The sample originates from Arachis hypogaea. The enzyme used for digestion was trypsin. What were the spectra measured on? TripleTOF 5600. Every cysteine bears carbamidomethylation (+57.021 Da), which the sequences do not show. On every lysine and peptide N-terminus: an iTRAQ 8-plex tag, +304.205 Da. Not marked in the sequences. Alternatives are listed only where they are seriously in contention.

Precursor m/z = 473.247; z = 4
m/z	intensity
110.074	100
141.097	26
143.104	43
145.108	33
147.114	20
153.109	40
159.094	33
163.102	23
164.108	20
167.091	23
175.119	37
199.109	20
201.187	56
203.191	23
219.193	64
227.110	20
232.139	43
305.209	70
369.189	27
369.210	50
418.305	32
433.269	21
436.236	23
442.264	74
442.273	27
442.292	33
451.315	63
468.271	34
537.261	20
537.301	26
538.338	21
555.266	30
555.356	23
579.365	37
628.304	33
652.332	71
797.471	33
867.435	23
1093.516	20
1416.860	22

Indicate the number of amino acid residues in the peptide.
A total of 13 residues.

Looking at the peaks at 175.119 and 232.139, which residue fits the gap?
A residue mass of 57.021, that of glycine (G), matches the observed gap of 57.020.

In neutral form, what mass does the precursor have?
1888.959 Da, calculated as (m/z − 1.00728) × 4.

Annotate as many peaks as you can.
immonium H 110.07; y5 652.33; y2 232.14; y1 175.12; immonium W 159.09; b1 442.27; b2 555.36; y9 1093.52

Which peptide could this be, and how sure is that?
HLLEPETNPWHGR, firm

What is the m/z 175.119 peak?
At m/z 175.119 the ion is y1, which denotes the last residue (R), charge 1+.

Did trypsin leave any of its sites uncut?
Missed sites: 0.